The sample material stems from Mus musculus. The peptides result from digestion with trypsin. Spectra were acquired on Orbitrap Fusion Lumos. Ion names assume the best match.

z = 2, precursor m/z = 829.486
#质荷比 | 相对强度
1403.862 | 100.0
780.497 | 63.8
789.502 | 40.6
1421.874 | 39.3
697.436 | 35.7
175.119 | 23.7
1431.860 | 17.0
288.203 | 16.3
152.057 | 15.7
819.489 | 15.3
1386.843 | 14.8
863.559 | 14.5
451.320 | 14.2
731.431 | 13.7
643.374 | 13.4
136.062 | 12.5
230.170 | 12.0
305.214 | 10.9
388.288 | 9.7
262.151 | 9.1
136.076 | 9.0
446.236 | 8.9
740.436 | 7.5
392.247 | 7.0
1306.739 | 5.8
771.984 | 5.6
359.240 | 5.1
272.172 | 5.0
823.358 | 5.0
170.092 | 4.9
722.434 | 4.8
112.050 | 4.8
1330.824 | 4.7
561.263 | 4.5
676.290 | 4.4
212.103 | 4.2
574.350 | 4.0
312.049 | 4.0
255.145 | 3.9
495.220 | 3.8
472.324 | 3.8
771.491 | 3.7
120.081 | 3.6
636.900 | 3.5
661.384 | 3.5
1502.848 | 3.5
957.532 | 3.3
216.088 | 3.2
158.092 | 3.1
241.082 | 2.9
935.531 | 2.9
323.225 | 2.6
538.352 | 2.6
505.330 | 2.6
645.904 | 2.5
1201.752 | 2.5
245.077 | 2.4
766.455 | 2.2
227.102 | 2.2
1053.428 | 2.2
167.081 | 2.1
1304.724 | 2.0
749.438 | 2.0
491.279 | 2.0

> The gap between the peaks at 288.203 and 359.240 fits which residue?
A gap of 71.037 fits alanine (A), residue mass 71.037.

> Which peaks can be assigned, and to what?
* 175.12 = y(1) +R
* 288.20 = y(2) +L
* 359.24 = y(3) +A
* 472.32 = y(4) +L
* 697.44 = y(6) +PQ
* 158.09 = y(1)-NH3
* 766.46 = y(7)-H3PO4
* 863.56 = b(3)-H3PO4
* 1201.75 = b(6)-H3PO4
* 636.90 = b(7)-H3PO4++
* 780.50 = precursor-H3PO4++
* 305.21 = whole tag

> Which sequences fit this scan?
[+304.2071]-GK[+304.2071]S[+79.9663]PQLALR (0.99)